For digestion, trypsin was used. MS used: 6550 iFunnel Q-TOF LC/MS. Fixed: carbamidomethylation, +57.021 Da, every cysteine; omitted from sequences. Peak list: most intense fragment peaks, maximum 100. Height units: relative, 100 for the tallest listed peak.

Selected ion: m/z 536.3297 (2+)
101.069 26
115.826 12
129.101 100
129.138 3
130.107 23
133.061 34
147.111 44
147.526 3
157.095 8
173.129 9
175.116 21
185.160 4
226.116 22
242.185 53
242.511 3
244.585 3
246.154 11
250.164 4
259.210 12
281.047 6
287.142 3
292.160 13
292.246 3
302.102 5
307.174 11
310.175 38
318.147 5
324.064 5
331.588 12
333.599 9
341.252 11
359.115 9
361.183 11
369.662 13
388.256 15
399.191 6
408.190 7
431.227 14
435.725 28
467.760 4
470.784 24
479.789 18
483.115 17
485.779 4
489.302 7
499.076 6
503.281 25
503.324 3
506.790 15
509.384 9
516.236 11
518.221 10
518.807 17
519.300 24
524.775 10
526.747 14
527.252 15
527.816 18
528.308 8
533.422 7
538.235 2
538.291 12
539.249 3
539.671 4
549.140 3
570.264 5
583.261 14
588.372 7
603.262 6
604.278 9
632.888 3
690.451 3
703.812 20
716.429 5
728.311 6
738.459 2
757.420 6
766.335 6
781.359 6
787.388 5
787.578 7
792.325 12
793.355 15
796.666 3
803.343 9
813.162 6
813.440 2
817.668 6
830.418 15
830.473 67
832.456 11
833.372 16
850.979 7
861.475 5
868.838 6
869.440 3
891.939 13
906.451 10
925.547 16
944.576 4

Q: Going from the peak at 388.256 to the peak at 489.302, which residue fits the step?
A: That is a gap of 101.046, so it matches threonine (T) (residue mass 101.048).

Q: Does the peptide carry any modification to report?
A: None.

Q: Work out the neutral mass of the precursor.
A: Using (m/z − 1.00728) × 2, the mass is 1070.645 Da.

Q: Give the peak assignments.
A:
  147.111 y1
  388.256 y3
  489.302 y4
  588.372 y5
  716.429 y6
  830.473 y7
  479.789 y8^2+
  242.185 b2
  925.547 b8
  129.101 y1-H2O
  813.440 y7-NH3
  470.784 y8-H2O^2+
  527.816 precursor-NH3^2+
  101.069 Q immonium
  130.107 y1-H2O isotope

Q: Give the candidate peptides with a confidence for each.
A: LKNQVTQLK - very high

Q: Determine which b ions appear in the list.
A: b2 and b8.

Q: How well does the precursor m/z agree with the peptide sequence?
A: Error in ppm: 0.0 (calculated m/z 536.3297).

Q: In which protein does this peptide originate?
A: C-1-tetrahydrofolate synthase, cytoplasmic (MTHFD1, P11586), residues 20 to 28.

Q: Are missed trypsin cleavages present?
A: Count: 1. Location: after K2.